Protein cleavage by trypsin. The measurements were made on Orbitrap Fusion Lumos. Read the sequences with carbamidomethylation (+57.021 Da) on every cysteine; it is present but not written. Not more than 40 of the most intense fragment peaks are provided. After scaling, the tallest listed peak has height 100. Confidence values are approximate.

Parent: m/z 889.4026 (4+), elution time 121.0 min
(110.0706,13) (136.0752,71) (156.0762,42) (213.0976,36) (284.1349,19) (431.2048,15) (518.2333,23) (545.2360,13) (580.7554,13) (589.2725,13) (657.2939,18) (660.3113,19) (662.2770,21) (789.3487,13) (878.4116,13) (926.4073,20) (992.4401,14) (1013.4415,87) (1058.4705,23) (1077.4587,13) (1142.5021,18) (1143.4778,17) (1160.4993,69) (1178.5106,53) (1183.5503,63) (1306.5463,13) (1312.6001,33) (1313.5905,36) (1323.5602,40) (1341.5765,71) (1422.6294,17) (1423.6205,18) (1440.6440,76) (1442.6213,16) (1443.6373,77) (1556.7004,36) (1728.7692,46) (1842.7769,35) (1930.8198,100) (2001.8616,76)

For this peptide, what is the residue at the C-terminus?
H, that is, histidine.

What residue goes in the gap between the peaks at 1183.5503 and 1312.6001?
The gap amounts to 129.0498; the matching residue is glutamate (E) at residue mass 129.0426.

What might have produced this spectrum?
EGYNVVDHYTYVLASDGDLMEGISHEAASFAGH
Confidence in the match: 99%

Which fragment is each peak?
H immonium = 110.07, Y immonium = 136.08, y1 = 156.08, y2 = 213.10, y3 = 284.13, y4 = 431.20, y5 = 518.23, b5-H2O = 545.24, b10-H2O^2 = 580.76, y6 = 589.27, y7 = 660.31, b11-H2O^2 = 662.28, y8 = 789.35, y9 = 926.41, y20-H2O^2 = 992.44, y10 = 1013.44, b9 = 1077.46, y32^3 = 1142.50, b10-H2O = 1160.50, b10 = 1178.51, y12 = 1183.55, y13 = 1312.60, b11-H2O = 1323.56, b11 = 1341.58, b12-H2O = 1422.63, b12-NH3 = 1423.62, b12 = 1440.64, y14 = 1443.64, y15 = 1556.70, y17 = 1728.77, y19 = 1930.82, y20 = 2001.86

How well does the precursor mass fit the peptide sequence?
+2.3 ppm, based on a calculated m/z of 889.4006.

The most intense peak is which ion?
m/z: 1930.8198 | Ion: y19 | Description: the last 19 residues (SDGDLMEGISHEAASFAGH), charge 1+

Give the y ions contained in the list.
y1, y2, y3, y4, y5, y6, y7, y8, y9, y10, y12, y13, y14, y15, y17, y19, y20 and y32.

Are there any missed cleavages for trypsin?
The peptide contains none.